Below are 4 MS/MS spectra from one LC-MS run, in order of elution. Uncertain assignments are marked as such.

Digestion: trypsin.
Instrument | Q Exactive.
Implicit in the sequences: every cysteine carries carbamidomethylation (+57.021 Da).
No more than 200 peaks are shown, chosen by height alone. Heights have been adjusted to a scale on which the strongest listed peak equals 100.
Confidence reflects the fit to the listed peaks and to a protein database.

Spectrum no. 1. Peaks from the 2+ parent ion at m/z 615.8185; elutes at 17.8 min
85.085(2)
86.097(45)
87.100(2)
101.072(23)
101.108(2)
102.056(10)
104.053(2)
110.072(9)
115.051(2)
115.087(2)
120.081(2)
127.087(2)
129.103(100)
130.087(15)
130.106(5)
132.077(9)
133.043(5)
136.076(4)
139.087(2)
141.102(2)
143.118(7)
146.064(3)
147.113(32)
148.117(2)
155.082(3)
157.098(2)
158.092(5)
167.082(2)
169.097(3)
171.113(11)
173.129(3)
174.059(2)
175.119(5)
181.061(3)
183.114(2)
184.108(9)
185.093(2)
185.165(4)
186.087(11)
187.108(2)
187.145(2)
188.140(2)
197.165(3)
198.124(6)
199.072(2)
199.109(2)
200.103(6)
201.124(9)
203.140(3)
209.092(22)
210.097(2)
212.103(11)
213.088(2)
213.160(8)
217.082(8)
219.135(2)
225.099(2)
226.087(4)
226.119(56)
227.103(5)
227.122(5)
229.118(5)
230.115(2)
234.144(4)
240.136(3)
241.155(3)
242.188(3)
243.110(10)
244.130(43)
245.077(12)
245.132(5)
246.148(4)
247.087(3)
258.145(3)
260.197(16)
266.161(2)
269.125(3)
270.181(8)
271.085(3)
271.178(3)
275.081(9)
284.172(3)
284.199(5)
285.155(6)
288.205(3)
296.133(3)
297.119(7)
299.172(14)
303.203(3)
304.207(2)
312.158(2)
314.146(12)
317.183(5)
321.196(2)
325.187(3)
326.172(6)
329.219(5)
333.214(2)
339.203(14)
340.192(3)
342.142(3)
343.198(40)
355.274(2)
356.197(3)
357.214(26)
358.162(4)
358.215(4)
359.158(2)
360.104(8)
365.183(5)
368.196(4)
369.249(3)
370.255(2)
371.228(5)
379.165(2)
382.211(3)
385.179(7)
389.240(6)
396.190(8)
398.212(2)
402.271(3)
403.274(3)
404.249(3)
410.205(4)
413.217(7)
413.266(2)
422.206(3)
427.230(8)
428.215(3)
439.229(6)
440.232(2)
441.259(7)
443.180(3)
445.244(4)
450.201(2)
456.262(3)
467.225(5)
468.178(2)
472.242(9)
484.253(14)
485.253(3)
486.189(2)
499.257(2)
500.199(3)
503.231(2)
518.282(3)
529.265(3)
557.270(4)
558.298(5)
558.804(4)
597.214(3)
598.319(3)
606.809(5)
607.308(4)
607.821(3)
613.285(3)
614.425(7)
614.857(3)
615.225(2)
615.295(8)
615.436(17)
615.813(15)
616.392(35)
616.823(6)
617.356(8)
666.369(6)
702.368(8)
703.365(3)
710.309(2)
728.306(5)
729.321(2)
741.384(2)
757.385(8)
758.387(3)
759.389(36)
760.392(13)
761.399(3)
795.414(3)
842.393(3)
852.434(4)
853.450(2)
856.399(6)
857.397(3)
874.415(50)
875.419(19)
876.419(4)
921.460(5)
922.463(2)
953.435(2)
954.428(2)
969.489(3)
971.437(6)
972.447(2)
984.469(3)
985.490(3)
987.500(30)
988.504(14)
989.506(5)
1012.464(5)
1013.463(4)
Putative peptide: DKIDGPSEEIK
Conf.: 99%
Modifications: none
Calculated monoisotopic mass: 1229.6139 Da
Mass error: +6.9 ppm
Bonds covered: 9 of 10
Termini: one end was not made by the enzyme
Order taken from the database: P6-S7
Labelled peaks:
immonium L/I 86.097
immonium L/I isotope 87.100
immonium K 101.108
immonium E 102.056
int(GP-CO) 127.087
y1-H2O 129.103
y1-NH3 130.087
y1-H2O isotope 130.106
y1 147.113
y1 isotope 148.117
int(GP) 155.082
int(PS-CO) 157.098
int(PS-H2O) 167.082
int(PS) 185.093
int(SE-H2O) 199.072
int(ID-CO) 201.124
int(SE) 217.082
b2-H2O 226.119
b2-NH3 227.103
b2-H2O isotope 227.122
int(ID) 229.118
y2-H2O 242.188
b2 244.130
b2 isotope 245.132
y2 260.197
a3 329.219
b3-H2O 339.203
b3 357.214
b3 isotope 358.215
y3-H2O 371.228
y3 389.240
int(PSEE) 443.180
b4 472.242
y4 518.282
b5 529.265
y10++ 558.298
y10++ isotope 558.804
precursor-H2O++ 606.809
precursor-H2O++ isotope 607.308
precursor++ 615.813
y6 702.368
y6 isotope 703.365
y7-H2O 741.384
y7 759.389
y7 isotope 760.392
y7 2nd isotope 761.399
b8 842.393
y8-H2O 856.399
y8-H2O isotope 857.397
y8 874.415
y8 isotope 875.419
y8 2nd isotope 876.419
y9-H2O 969.489
b9 971.437
b9 isotope 972.447
y9 987.500
y9 isotope 988.504
y9 2nd isotope 989.506

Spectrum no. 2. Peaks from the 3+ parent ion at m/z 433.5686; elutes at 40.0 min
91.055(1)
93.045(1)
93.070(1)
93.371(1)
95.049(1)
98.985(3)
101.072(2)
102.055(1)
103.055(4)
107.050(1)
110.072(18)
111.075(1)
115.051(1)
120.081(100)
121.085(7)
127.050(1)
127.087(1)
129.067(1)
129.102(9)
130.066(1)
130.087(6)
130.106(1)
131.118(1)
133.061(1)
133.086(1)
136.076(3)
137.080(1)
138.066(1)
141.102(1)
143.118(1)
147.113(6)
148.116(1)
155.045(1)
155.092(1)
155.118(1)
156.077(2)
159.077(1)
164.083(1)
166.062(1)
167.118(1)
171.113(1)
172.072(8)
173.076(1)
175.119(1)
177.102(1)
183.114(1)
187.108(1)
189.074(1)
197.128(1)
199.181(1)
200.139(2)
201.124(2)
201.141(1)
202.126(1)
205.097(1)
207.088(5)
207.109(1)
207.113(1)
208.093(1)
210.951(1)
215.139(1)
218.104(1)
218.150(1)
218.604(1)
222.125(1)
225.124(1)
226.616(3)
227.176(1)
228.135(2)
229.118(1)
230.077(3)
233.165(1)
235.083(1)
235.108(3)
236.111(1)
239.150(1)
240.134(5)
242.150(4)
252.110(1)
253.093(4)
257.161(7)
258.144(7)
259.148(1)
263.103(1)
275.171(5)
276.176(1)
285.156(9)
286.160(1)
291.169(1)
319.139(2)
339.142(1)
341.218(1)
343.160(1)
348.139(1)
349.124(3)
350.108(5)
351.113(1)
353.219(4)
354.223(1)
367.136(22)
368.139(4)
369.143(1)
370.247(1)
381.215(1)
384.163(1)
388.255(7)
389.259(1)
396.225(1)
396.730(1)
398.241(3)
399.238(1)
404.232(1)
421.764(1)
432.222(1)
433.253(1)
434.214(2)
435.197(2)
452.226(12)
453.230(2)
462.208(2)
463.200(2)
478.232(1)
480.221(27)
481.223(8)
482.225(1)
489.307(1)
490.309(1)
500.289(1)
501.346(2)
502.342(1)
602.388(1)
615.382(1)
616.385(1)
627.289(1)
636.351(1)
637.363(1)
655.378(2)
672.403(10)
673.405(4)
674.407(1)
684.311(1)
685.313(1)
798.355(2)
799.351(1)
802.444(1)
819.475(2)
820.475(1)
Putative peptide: HN[+0.9840]NIFGNILQK
Conf.: 95%
Modifications: deamidation on N2
Calculated monoisotopic mass: 1297.6779 Da
Mass error: +4.7 ppm
Bonds covered: 9 of 10
Order taken from the database: H1-N2
Labelled peaks:
immonium Q 101.072
immonium H 110.072
immonium H isotope 111.075
immonium F 120.081
immonium F isotope 121.085
b2++ 127.050
y1-H2O 129.102
y1-NH3 130.087
y1-H2O isotope 130.106
y1 147.113
y1 isotope 148.116
int(GN) 172.072
int(GN) isotope 173.076
int(FG-CO) 177.102
int(IL-CO) 199.181
int(NI-CO) 200.139
int(NI-CO) isotope 201.141
int(FG) 205.097
int(IL) 227.176
int(NI) 228.135
int(N[+0.9840]N) 230.077
b2-H2O 235.083
int(LQ) 242.150
b2 253.093
y2-H2O 257.161
y2-NH3 258.144
y2-NH3 isotope 259.148
y2 275.171
y2 isotope 276.176
int(GNI) 285.156
int(GNI) isotope 286.160
int(FGN) 319.139
a3 339.142
int(NIL) 341.218
int(N[+0.9840]NI) 343.160
b3-H2O 349.124
b3-NH3 350.108
b3-NH3 isotope 351.113
b3 367.136
b3 isotope 368.139
b3 2nd isotope 369.143
y3-H2O 370.247
y3 388.255
y3 isotope 389.259
int(GNIL) 398.241
int(NIFG) 432.222
a4 452.226
a4 isotope 453.230
b4-H2O 462.208
b4 480.221
b4 isotope 481.223
b4 2nd isotope 482.225
y5 615.382
y5 isotope 616.385
b5 627.289
y6-NH3 655.378
y6 672.403
y6 isotope 673.405
y6 2nd isotope 674.407
b6 684.311
b6 isotope 685.313
b7 798.355
b7 isotope 799.351
y7-NH3 802.444
y7 819.475
y7 isotope 820.475

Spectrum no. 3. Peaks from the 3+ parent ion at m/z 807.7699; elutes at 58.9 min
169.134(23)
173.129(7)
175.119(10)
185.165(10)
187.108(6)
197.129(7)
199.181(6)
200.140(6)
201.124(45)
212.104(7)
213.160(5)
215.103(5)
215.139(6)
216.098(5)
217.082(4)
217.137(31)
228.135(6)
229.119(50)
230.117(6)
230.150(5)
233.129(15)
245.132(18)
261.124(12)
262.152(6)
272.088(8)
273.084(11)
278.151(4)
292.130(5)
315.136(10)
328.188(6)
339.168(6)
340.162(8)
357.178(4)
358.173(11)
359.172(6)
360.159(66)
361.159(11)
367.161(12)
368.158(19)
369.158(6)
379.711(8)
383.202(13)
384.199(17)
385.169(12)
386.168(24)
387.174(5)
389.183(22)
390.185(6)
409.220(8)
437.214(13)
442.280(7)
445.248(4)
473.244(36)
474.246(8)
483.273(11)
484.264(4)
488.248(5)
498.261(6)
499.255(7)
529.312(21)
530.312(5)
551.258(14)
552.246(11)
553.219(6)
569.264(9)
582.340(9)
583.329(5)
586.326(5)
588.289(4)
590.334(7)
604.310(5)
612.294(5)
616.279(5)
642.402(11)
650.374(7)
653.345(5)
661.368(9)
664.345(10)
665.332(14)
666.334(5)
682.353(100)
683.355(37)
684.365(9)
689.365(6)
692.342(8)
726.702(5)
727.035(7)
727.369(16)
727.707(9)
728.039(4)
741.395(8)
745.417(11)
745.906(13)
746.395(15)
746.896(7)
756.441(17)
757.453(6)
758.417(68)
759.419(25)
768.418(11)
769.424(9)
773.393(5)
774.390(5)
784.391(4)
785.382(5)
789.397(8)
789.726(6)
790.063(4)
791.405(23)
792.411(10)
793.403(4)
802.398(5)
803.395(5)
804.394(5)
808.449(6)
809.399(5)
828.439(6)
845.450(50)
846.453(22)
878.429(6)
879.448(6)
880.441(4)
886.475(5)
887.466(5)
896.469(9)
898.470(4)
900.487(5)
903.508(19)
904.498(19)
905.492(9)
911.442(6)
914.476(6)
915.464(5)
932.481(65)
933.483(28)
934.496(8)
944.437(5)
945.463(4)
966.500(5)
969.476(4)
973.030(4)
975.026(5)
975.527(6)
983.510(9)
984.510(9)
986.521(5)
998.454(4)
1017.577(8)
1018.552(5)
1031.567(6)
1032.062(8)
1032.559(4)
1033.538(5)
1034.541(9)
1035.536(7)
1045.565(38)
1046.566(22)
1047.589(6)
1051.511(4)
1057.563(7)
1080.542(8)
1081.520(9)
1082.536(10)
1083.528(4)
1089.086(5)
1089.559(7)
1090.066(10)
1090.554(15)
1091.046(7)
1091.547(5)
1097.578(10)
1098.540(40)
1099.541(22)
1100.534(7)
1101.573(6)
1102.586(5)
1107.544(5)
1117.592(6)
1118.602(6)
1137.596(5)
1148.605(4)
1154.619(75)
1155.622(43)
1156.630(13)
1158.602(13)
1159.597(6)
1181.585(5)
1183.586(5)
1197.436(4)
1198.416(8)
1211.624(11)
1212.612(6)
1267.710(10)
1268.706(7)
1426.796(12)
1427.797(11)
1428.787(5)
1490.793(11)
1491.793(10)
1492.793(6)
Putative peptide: IMNTQLTKPVLM[+15.9949]MFNISGPIR as its M+1 isotope
Conf.: 55%
Also possible: IMN[+0.9840]TQLTKPVLM[+15.9949]MFNISGPIR, probability 30%
Labelled peaks for the first candidate:
y1 175.119
a2 217.137
b2 245.132
b3 359.172
y4 442.280
y5 529.312
y5 isotope 530.312
b5 588.289
y6 642.402
y13++ 745.906
y7 756.441
b7-NH3 785.382
y8-NH3 886.475
y8 903.508
y18++ 1031.567
y18++ isotope 1032.062
y18++ 2nd isotope 1032.559
y9 1034.541
y9 isotope 1035.536
y10-CH4SO 1117.592
y10-CH4SO isotope 1118.602
y10 1181.585
y13-CH4SO 1426.796
y13-CH4SO isotope 1427.797
y13 1490.793
y13 isotope 1491.793
y13 2nd isotope 1492.793

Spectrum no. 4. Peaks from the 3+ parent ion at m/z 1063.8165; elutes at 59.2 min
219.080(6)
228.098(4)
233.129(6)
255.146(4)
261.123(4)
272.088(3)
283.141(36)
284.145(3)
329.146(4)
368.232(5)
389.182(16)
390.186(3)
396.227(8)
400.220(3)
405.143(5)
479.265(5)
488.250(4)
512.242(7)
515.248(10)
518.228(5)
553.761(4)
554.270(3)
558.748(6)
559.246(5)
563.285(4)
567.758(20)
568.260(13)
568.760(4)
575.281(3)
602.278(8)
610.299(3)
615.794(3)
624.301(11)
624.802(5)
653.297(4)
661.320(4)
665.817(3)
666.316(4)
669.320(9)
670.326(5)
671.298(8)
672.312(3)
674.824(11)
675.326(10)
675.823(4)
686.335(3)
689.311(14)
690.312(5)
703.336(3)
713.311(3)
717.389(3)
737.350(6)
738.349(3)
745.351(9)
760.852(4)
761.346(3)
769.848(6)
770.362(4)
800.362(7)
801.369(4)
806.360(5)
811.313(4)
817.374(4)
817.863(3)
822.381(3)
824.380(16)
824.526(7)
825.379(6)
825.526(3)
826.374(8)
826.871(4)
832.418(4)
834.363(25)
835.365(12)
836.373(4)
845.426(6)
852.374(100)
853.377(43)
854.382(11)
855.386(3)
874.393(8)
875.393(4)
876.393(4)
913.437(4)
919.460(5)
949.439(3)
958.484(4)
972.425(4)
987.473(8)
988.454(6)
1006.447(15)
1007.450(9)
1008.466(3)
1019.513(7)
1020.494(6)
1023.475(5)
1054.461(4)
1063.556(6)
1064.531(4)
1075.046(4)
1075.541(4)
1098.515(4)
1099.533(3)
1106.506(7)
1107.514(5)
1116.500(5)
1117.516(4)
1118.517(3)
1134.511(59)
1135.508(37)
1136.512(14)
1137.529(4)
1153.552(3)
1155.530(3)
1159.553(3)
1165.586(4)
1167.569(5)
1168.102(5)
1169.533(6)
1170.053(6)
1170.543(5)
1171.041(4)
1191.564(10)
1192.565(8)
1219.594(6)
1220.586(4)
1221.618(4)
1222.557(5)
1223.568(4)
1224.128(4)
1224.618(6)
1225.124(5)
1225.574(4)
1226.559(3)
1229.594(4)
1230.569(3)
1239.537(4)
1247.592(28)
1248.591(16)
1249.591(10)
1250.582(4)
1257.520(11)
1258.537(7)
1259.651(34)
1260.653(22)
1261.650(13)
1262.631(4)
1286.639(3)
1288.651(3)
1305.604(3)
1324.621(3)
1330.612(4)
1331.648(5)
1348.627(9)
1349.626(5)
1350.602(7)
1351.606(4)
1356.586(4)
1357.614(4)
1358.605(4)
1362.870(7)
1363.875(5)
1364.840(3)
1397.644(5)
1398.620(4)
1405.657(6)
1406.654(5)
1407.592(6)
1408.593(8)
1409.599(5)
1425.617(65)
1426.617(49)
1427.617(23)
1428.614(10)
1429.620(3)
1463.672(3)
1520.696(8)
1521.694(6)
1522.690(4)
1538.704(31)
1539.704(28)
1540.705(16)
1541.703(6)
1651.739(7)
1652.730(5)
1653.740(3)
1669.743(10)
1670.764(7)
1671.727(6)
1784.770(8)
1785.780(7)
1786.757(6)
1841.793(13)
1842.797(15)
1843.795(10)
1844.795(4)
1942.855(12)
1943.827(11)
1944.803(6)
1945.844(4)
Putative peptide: unassigned